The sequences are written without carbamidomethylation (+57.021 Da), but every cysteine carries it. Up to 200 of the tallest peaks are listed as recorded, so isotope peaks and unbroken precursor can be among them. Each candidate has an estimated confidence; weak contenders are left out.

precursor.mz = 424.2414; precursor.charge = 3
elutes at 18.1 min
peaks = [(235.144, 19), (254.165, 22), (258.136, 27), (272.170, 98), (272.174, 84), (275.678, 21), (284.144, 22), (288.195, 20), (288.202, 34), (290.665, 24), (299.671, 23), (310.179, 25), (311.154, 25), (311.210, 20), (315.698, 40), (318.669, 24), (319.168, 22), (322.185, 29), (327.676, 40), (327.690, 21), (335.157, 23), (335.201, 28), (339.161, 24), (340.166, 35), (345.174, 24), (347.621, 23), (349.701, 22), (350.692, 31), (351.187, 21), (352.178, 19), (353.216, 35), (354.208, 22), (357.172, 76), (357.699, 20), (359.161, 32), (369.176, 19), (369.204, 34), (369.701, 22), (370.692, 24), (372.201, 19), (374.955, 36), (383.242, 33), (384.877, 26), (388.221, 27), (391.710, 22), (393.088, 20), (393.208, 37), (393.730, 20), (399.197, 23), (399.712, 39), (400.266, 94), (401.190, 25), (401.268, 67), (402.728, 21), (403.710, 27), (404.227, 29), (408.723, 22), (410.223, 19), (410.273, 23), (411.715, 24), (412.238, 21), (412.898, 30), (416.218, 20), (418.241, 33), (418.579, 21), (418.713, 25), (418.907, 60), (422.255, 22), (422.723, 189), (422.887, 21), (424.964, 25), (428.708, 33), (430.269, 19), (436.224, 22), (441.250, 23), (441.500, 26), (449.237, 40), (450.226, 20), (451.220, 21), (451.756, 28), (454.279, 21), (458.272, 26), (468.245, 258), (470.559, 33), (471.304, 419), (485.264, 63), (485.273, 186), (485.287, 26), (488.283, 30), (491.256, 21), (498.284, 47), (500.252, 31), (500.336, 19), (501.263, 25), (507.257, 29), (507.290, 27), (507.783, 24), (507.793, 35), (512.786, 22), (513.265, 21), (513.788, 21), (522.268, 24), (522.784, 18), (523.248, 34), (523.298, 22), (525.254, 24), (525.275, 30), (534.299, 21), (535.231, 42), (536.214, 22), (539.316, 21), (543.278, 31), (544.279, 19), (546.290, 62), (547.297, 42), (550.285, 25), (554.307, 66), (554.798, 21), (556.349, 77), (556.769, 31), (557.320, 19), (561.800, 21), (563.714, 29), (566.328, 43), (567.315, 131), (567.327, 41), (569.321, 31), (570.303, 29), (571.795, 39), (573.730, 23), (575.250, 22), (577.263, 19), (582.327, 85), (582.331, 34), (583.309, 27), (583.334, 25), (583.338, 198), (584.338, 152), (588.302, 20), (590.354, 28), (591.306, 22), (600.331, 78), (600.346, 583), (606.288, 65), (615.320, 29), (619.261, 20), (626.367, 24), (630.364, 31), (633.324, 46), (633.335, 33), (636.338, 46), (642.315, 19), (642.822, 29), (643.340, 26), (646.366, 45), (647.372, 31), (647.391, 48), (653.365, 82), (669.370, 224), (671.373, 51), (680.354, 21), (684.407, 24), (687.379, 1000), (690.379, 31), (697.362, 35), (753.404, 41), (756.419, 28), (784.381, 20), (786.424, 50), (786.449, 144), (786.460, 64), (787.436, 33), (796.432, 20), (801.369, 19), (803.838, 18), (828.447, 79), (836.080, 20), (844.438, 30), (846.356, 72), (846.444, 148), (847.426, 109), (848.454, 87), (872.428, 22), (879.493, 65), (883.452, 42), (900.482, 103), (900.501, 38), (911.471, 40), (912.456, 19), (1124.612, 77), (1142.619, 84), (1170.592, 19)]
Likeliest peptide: KELNVSEAKPR, 99%
Chemical formula: C54H95N17O18
Calculated mass: 1269.7041 Da
Mass error: -1.4 ppm
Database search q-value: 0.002
Protein: RNA-binding protein (D1631_10345, A0A3M7TI25)
Precursor neutral mass: 1269.702 Da
Specificity: one end was not made by the enzyme
Stretches of unproven order: P10-R11
Identified fragments:
- y2, 272.17
- b6-NH3++, 327.68
- b3-H2O, 353.22
- b3-NH3, 354.21
- y3-NH3, 383.24
- b7-H2O++, 391.71
- y7++, 393.73
- y3, 400.27
- parent-H2O+++, 418.24
- parent-H2O+++ 13C, 418.58
- b8++, 436.22
- y4-NH3, 454.28
- b4-NH3, 468.25
- y4, 471.30
- b4, 485.27
- y9-H2O++, 498.28
- y9++, 507.29
- b5-H2O, 566.33
- b5-NH3, 567.32
- y5-H2O, 582.33
- y5-H2O 13C, 583.33
- y5, 600.35
- b6-H2O, 653.37
- y6-H2O, 669.37
- b6, 671.37
- y6, 687.38
- y7, 786.45
- y8-NH3, 883.45
- y8, 900.48
- y10-H2O, 1124.61
- y10, 1142.62

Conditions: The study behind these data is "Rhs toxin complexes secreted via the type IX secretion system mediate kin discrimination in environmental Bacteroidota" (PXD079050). The sample derives from Chryseobacterium nematophagum. The sample: material: culture supernatant (secreted proteins); time: overnight culture; extract: TCA precipitation. Cleaved with trypsin. Acquisition instrument: timsTOF HT.